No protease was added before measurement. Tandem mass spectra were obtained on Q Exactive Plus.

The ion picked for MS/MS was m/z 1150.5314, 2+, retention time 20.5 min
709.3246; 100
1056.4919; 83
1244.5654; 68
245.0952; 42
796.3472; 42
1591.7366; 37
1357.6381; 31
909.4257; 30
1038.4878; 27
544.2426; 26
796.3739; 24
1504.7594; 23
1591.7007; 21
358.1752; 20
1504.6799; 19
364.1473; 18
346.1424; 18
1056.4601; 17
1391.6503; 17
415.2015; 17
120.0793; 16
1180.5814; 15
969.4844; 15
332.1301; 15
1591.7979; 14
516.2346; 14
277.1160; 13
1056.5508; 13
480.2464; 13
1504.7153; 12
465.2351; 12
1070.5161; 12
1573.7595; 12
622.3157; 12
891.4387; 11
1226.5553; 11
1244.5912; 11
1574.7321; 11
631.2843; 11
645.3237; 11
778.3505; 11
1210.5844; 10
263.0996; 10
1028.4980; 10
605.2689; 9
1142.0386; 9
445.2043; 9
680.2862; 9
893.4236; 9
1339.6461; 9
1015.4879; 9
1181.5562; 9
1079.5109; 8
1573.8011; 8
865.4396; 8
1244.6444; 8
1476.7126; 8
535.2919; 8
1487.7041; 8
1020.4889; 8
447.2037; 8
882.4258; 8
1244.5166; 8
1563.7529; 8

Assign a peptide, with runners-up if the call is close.
FDTASTGKTFPGFFSPM[+15.9949]LGEF (prob. 98%)

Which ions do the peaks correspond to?
709.3246 y6+; 1056.4919 b10+; 1244.5654 y11+; 245.0952 b2-H2O+; 796.3472 y7+; 1591.7366 b15+; 1357.6381 b13+; 909.4257 b9+; 1038.4878 b10-H2O+; 544.2426 int PM[+15.9949]LGE; 796.3739 b15++; 364.1473 b3+; 346.1424 b3-H2O+; 1391.6503 y12+; 415.2015 int PM[+15.9949]LG; 120.0793 immonium F; 277.1160 y2-H2O+; 1504.7153 b14+; 465.2351 y4+; 1573.7595 b15-H2O+; 1226.5553 y11-H2O+; 1574.7321 b15-NH3+; 645.3237 y6-CH4SO+; 778.3505 y7-H2O+; 1210.5844 b12+; 263.0996 b2+; 1028.4980 a10+; 1142.0386 precursor-NH3++; 680.2862 b7+; 1339.6461 b13-H2O+; 1476.7126 a14+; 1487.7041 b14-NH3+; 1563.7529 a15+

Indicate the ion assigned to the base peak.
m/z: 709.3246 | Ion: y6+ | Description: the last 6 residues (PMLGEF), charge 1+

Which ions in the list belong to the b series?
b2, b3, b7, b9, b10, b12, b13, b14 and b15.

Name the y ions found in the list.
y4, y6, y7, y11 and y12.

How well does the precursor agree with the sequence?
Compared with the calculated m/z (1150.5326), the error amounts to -1.1 ppm.